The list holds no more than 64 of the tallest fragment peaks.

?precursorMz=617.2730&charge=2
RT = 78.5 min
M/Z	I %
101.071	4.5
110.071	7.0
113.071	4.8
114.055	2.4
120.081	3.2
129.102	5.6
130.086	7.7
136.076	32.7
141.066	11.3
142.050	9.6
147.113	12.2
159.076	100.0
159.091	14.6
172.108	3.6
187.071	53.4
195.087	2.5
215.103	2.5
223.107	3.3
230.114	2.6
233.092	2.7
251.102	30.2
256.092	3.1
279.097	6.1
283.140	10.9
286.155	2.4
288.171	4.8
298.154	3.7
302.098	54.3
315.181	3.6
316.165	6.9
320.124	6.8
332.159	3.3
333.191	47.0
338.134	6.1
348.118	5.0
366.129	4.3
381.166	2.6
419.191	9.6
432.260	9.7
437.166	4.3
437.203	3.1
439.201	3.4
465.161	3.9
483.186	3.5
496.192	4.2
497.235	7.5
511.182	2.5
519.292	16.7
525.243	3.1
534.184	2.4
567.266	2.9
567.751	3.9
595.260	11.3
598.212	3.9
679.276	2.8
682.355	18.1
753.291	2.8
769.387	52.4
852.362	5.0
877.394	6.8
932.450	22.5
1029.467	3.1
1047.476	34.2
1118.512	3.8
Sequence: N(deam)ADYSYSVWK
Confidence: 99%
Modifications: deamidation on N1
Theoretical neutral mass: 1232.5350 Da
Precursor mass error: -2.9 ppm
Intensity explained: 79%
Backbone bonds with an ion: 9 of 9
Protein match: Complement C5 (C5, P01031)
Annotation: 129.102 y(1)-H2O, 130.086 y(1)-NH3, 136.076 imm Y, 147.113 y(1), 159.076 a(2), 159.091 imm W, 187.071 b(2), 223.107 int(YS-CO), 233.092 int(YS-H2O), 251.102 int(YS), 279.097 int(DY), 286.155 int(VW), 302.098 b(3), 315.181 y(2)-H2O, 316.165 y(2)-NH3, 320.124 int(SYS-H2O), 333.191 y(2), 338.134 int(SYS), 348.118 int(DYS-H2O), 366.129 int(DYS), 432.260 y(3), 437.166 a(4), 437.203 int(SYSV), 465.161 b(4), 519.292 y(4), 534.184 b(5)-H2O, 682.355 y(5), 769.387 y(6), 932.450 y(7), 1029.467 y(8)-H2O, 1047.476 y(8), 1118.512 y(9)

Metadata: The sample under study is from Homo sapiens. Conditions of this sample: extract: depleted plasma, basic reversed-phase peptide fraction; fraction: 8. The digest was prepared with trypsin. Fragmentation = HCD.